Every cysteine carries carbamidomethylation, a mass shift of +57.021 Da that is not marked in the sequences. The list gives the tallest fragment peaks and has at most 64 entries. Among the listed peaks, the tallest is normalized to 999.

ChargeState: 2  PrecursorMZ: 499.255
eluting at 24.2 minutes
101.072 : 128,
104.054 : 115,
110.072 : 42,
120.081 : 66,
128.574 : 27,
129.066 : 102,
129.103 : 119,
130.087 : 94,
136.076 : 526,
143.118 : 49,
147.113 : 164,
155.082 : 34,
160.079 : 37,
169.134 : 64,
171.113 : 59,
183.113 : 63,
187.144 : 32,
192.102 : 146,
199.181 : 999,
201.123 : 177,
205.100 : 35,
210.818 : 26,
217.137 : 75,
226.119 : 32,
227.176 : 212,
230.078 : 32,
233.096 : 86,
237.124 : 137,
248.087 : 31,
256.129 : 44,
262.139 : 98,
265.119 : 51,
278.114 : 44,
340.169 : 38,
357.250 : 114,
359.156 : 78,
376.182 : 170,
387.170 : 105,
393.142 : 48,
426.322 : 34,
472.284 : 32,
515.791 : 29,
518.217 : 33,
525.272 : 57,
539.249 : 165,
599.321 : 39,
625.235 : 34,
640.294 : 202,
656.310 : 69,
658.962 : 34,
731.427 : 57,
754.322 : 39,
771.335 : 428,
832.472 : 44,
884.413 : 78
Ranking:
1. LIMTYNDK - 99%
Modifications: none
Chemical formula: C44H72N10O14S
Calculated mass: 996.4950 Da
Backbone bonds with an ion: 7 of 7
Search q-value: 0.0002
Observed mass: 996.495 Da
Residues the ladder does not order: none
Peak annotations:
| m/z | ion |
|---|---|
| 104.054 | immonium M |
| 129.103 | y1-H2O |
| 130.087 | y1-NH3 |
| 136.076 | immonium Y |
| 147.113 | y1 |
| 199.181 | a2 |
| 205.100 | internal MT-CO |
| 227.176 | b2 |
| 230.078 | internal ND |
| 233.096 | internal MT |
| 237.124 | internal TY-CO |
| 262.139 | y2 |
| 265.119 | internal TY |
| 278.114 | internal YN |
| 359.156 | y3-NH3 |
| 376.182 | y3 |
| 393.142 | internal YND |
| 539.249 | y4 |
| 640.294 | y5 |
| 771.335 | y6 |
| 884.413 | y7 |

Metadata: Digestion of the proteins employed trypsin. Data were collected with HCD fragmentation on Q Exactive HF.